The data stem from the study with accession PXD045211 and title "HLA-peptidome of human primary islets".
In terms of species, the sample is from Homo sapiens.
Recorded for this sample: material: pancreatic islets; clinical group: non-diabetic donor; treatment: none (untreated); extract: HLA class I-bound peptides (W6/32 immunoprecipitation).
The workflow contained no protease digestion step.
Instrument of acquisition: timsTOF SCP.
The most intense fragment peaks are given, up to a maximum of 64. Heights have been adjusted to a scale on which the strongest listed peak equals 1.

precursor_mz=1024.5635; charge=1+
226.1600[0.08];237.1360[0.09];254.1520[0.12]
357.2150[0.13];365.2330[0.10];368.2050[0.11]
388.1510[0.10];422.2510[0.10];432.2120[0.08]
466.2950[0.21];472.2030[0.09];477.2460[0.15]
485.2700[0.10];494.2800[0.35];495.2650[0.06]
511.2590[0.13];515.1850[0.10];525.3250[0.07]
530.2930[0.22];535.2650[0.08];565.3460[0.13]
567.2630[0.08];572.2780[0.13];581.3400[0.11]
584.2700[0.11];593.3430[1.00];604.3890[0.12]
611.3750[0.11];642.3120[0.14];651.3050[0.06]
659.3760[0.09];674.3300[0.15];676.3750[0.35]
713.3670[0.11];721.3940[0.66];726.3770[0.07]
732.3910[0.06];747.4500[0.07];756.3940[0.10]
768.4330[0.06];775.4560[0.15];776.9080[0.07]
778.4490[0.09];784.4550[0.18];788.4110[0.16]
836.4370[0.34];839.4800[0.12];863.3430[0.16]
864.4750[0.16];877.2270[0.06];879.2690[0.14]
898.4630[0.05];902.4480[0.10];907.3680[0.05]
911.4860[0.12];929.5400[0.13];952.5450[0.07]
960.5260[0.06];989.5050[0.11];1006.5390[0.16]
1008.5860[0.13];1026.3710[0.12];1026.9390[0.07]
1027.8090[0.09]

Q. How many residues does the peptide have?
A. Length: 9 residues.

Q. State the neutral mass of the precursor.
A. Computed: 1023.556 Da. Method: (m/z − 1.00728) × 1.

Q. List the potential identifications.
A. HVKEVQDGI, almost certain

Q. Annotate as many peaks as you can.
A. y4 at 432.21, y7 at 788.41, b2 at 237.14, b3 at 365.23, b4 at 494.28, b5 at 593.34, b6 at 721.39, b7 at 836.44, y6-H2O at 642.31, b4-NH3 at 477.25, a5 at 565.35, p-H2O at 1006.54, internal VKE at 357.22, internal EVQD at 472.20, internal KEVQ at 485.27

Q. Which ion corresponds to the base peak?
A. m/z 593.3430 = b5; the first 5 residues (HVKEV), charge 1+.

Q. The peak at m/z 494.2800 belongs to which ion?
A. The m/z 494.2800 peak is b4, meaning the first 4 residues (HVKE), charge 1+.

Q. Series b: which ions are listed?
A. b2, b3, b4, b5, b6 and b7.